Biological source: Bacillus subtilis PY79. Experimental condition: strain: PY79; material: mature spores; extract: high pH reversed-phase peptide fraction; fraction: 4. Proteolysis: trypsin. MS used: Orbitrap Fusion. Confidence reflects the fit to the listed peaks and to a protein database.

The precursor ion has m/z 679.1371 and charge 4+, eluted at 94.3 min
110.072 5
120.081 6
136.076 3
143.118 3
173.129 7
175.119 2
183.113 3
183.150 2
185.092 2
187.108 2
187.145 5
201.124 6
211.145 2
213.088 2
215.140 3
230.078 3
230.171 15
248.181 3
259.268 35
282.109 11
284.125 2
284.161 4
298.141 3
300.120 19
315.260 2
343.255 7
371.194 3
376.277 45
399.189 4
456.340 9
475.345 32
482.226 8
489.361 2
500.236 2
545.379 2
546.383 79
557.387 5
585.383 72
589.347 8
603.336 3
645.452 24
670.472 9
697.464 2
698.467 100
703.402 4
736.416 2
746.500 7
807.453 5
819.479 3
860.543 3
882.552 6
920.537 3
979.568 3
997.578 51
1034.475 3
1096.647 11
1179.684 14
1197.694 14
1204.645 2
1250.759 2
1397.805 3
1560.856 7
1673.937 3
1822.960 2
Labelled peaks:
173.129 int VT-28
183.113 int VT-18
183.150 int IP-28
185.092 int PS
187.145 int TL-28
201.124 int VT
211.145 int IP
215.140 int TL
230.078 int ND
230.171 whole tag
282.109 int PSD-18
300.120 int PSD
315.260 a1
343.255 b1
376.277 y1
399.189 int PSDV
456.340 b2
475.345 y2
500.236 int PSDVT
546.383 y3
557.387 a3
585.383 b3
645.452 y4
670.472 a4
698.467 b4
746.500 y5
860.543 y6
882.552 b6
979.568 b7-18
997.578 b7
1096.647 b8
1179.684 b9-18
1197.694 b9
1397.805 b11
Top hit: (+229.16)-LLEIPSDVTVTLNDNNTVAVK(+229.16) 99%
Modified residues: a TMT 6/10/11-plex tag on the N-terminus and a TMT 6/10/11-plex tag on K21
Formula: C114[13C]8H207N27[15N]2O39
Precursor mass error: -4.5 ppm
Backbone bonds with an ion: 15 of 20
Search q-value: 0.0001
Protein: Large ribosomal subunit protein uL6 (rplF, P46898)
Position in protein: 8-28
Species: Bacillus subtilis
Residues the ladder does not order: P5-S6, V10-T11, L12-N15